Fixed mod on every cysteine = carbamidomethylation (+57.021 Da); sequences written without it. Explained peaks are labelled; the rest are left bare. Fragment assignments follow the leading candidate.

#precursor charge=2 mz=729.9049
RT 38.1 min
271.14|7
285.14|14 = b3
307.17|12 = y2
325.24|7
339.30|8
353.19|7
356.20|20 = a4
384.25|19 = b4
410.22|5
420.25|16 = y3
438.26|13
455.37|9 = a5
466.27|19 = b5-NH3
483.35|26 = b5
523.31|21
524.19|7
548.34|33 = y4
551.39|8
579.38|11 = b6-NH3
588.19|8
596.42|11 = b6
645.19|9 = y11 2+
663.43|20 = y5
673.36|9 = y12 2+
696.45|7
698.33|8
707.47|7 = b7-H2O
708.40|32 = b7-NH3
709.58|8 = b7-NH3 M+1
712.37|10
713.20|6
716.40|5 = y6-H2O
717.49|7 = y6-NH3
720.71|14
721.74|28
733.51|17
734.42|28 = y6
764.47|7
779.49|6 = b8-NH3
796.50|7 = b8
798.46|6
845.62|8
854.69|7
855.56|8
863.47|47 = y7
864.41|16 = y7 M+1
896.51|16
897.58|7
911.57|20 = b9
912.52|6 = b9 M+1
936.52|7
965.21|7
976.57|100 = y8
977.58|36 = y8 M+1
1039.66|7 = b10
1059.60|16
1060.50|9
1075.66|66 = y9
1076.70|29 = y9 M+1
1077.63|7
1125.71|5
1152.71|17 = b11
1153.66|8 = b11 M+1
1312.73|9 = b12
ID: LGNVVLEADKLCK 0.99
Elemental formula: C63H111N17O20S | Mass error: +2.8 ppm | Explained intensity: 71% | Cleavages seen: 12 of 12 | Protein match: Energy-dependent translational throttle protein EttA (ettA, U1F9B2) | Location: 319-331 | Species: Cutibacterium granulosum | Order taken from the database: none

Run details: Sample source (organism): Cutibacterium granulosum DSM 20700. Digestion of the proteins employed trypsin. MS2 spectra: CID, acquired on Orbitrap Fusion Lumos. MS2 resolution: low (0.5 m/z tolerance).